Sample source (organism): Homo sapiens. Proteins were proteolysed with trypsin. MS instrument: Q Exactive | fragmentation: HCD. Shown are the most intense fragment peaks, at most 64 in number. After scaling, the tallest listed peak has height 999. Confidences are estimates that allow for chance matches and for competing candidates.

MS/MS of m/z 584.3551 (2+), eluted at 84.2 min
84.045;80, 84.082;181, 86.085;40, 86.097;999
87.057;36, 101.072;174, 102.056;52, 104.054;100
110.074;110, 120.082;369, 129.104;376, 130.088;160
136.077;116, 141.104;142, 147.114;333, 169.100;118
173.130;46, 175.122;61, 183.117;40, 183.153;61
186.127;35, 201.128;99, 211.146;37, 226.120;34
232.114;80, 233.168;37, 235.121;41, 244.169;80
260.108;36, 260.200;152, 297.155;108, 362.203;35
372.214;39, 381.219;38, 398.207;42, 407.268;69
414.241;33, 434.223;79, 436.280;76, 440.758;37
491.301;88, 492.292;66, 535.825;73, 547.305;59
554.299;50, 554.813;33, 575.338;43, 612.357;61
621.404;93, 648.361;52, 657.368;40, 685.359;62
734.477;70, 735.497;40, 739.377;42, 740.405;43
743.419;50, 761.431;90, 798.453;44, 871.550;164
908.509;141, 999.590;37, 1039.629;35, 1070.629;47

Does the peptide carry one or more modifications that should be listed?
None to report.

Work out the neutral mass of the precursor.
The calculation (m/z − 1.00728) × 2 returns 1166.696 Da.

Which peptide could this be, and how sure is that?
#1 PAQHITLFLK	99%

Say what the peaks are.
  84.045 imm. Q-NH3
  84.082 imm. K-NH3
  86.097 imm. L/I
  101.072 imm. Q
  110.074 imm. H
  120.082 imm. F
  129.104 y1-H2O
  130.088 y1-NH3
  141.104 a2
  147.114 y1
  169.100 b2
  260.200 y2
  297.155 b3
  372.214 b7-H2O^2
  381.219 b7^2
  407.268 y3
  434.223 b4
  436.280 y7^2
  491.301 y8-H2O^2
  535.825 y9^2
  547.305 b5
  575.338 parent-H2O^2
  621.404 y5
  648.361 b6
  734.477 y6
  743.419 b7-H2O
  761.431 b7
  871.550 y7
  908.509 b8
  999.590 y8
  1070.629 y9

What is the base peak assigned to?
The peak at m/z 86.097 is the ion imm. L/I, which here means the immonium ion of leucine or isoleucine.